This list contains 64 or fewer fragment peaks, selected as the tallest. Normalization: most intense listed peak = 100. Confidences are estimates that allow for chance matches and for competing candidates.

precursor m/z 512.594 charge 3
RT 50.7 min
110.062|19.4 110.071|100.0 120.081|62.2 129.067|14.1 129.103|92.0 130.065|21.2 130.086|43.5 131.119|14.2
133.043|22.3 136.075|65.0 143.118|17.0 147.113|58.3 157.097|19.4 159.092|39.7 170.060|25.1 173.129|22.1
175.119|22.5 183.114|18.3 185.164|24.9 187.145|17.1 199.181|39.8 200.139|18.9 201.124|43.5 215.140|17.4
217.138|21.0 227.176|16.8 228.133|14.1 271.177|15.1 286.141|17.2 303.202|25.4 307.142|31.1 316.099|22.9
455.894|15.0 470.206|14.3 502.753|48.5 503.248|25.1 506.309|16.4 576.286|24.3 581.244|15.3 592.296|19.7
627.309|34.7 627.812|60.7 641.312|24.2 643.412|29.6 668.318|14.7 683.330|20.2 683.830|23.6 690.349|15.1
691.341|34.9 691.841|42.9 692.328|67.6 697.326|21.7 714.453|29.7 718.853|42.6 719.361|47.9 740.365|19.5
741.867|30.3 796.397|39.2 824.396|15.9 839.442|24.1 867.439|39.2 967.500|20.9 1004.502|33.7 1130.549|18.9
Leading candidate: VGDIFHAVVQYC(cam)K (99%)
Formula: C70H106N18O19S | Calculated monoisotopic mass: 1534.7602 Da | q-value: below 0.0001 | Observed mass: 1534.760 Da | Order not fixed by the main ion series: D3-I4, V9-Q10
Peak annotations: H immonium 110.071, a2 129.103, Y immonium 136.075, F immonium 120.081, y1 147.113, y8(2+) 502.753, y12(2+) isotope 719.361, y1-NH3 130.086, y12(2+) 718.853, y6 796.397, y7 867.439, y8 1004.502, y2 307.142, y9(2+) 576.286, b8 839.442, C(cam) immonium 133.043, y5 697.326, b7 740.365, b2 157.097, int(VQ-CO) 200.139, int(GDI) 286.141, y4-NH3 581.244, y11(2+) 690.349, y3 470.206, int(VQ) 228.133

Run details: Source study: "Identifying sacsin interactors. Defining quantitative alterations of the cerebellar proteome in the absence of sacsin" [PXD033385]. The study's record names Homo sapiens and Mus musculus. Conditions of this sample: strain: C57BL/6; material: cerebellum; genotype: wild type; extract: whole tissue lysate (8 M urea); method: Orbitrap Exploris 480. Protease used: trypsin. Which fragmentation method? HCD.